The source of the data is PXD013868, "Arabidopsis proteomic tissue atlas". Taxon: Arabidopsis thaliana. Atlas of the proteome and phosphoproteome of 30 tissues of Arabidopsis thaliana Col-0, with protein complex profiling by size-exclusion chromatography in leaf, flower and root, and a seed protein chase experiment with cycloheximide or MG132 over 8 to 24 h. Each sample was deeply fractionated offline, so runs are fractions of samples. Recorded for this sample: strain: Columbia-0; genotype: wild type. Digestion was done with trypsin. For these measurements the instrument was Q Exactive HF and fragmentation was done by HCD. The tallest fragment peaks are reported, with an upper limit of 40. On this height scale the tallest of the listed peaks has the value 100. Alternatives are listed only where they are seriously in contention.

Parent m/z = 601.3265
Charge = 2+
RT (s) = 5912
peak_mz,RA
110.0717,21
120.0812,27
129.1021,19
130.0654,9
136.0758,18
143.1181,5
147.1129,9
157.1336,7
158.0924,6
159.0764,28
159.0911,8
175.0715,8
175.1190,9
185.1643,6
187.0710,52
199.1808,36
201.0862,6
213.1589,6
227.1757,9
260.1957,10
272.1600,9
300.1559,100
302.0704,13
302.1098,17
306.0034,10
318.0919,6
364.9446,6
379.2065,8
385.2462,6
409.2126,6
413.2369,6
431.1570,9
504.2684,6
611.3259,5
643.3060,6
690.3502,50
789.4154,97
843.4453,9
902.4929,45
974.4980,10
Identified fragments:
147.1129,y1
260.1957,y2
504.2684,y4
690.3502,y5
789.4154,y6
902.4929,y7
187.0710,b2
300.1559,b3
413.2369,b4
129.1021,y1-H2O
159.0764,a2
272.1600,a3
385.2462,a4
185.1643,int. IV-CO
199.1808,int. LI-CO
213.1589,int. IV
227.1757,int. LI
431.1570,int. WDE
159.0911,immonium W
Hits:
  DALIVWDELK | 99%
Mods: none
Elemental formula: C56H88N12O17
Share of listed intensity explained: 71%
Bond coverage: 7 of 9
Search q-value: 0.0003